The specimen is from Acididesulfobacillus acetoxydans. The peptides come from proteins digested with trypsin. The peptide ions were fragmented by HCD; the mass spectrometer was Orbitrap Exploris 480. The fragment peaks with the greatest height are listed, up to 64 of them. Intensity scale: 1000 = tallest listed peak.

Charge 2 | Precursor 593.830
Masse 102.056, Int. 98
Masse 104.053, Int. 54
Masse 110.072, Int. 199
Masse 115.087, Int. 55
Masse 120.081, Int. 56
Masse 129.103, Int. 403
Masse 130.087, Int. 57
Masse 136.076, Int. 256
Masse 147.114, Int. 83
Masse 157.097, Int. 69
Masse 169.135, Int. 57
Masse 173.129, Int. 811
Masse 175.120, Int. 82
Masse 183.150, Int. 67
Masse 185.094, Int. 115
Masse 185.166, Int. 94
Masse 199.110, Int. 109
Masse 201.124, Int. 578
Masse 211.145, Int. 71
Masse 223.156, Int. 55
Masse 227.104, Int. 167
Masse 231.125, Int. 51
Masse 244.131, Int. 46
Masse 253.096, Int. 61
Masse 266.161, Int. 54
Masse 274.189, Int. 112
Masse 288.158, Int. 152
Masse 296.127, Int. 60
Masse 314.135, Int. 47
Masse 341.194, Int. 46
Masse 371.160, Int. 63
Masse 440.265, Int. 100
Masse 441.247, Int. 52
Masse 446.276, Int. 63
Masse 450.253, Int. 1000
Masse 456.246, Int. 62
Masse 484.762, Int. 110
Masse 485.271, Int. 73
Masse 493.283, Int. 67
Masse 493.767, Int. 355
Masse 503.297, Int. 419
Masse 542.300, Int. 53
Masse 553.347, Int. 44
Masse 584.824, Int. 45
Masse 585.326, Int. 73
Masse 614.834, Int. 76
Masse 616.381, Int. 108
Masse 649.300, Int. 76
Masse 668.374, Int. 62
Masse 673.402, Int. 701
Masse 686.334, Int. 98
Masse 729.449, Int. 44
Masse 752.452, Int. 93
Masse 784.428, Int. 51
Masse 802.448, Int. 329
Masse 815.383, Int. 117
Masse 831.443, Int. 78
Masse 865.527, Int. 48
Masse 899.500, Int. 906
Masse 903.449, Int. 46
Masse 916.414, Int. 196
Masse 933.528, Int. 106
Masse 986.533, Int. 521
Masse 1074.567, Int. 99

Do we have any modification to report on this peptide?
No, there is none to report.

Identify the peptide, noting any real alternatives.
* SLSPEGIGTGLR: 99%

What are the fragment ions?
175.120 = y1 +R | 446.276 = y4 +TGL | 503.297 = y5 +G | 616.381 = y6 +I | 673.402 = y7 +G | 802.448 = y8 +E | 899.500 = y9 +P | 450.253 = y9²⁺ | 986.533 = y10 +S | 493.767 = y10²⁺ | 201.124 = b2 +SL | 288.158 = b3 +S | 441.247 = y9-H2O²⁺ | 484.762 = y10-H2O²⁺ | 173.129 = a2 | 584.824 = p-H2O²⁺ | 157.097 = SP-CO internal | 185.094 = SP internal | 199.110 = PE-CO internal | 227.104 = PE internal | 296.127 = SPE-H2O internal | 314.135 = SPE internal | 371.160 = SPEG internal | 102.056 = imm. E
Looks chimeric with: KHIPIYLTEDMVGHK, charge 3, m/z 594.32; its peaks: 147.114 = y1 | 266.161 = b2 | 341.194 = y3 | 440.265 = y4 | 686.334 = y6 | 752.452 = b6